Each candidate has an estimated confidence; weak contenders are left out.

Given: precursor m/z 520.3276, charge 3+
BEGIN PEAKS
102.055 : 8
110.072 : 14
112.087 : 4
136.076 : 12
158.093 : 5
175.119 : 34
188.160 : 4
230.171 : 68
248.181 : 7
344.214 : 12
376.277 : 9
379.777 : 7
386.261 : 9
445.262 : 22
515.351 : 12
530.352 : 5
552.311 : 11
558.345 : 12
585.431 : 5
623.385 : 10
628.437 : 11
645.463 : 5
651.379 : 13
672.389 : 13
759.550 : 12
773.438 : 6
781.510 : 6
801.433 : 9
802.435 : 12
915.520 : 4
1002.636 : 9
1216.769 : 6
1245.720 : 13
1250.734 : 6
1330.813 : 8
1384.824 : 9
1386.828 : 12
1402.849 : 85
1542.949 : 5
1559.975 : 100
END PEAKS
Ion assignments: 102.055 is imm(E), 112.087 is imm(R-NH3), 158.093 is y1-NH3, 175.119 is y1, 230.171 is intact tag, 344.214 is b1, 379.777 is y4++, 445.262 is b2, 515.351 is y2-NH3, 530.352 is a3, 558.345 is b3, 628.437 is y3-NH3, 645.463 is y3, 672.389 is b4, 773.438 is a5, 801.433 is b5
Match: [+229.1629]-NTINEIIK[+229.1629]R
Confidence in the match: 0.99
Molecular formula: C63[13C]8H125N17[15N]2O19 | Monoisotopic mass: 1557.9608 Da | Intensity explained: 38% | Bond coverage: 7 of 8 | Source protein: Lysophosphatidylcholine acyltransferase 2 (LPCAT2, Q7L5N7) | Organism: Homo sapiens | Precursor neutral mass: 1557.961 Da

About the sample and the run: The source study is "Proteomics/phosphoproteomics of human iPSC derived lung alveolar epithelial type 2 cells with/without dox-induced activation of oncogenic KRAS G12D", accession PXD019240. Sample origin: Homo sapiens. Sample details: strain: iPSC line with NKX2-1 GFP and SFTPC tdTomato reporters; material: iPSC-derived alveolar epithelial type 2 cells; genotype: doxycycline-inducible KRAS G12D in AAVS1; extract: whole proteome; tmt mix: doxycycline vs vehicle. Digestion protease: trypsin. The mass spectrometer was Q Exactive HF-X. Where isotope peaks gave a fragment's charge, it was converted to its singly charged m/z.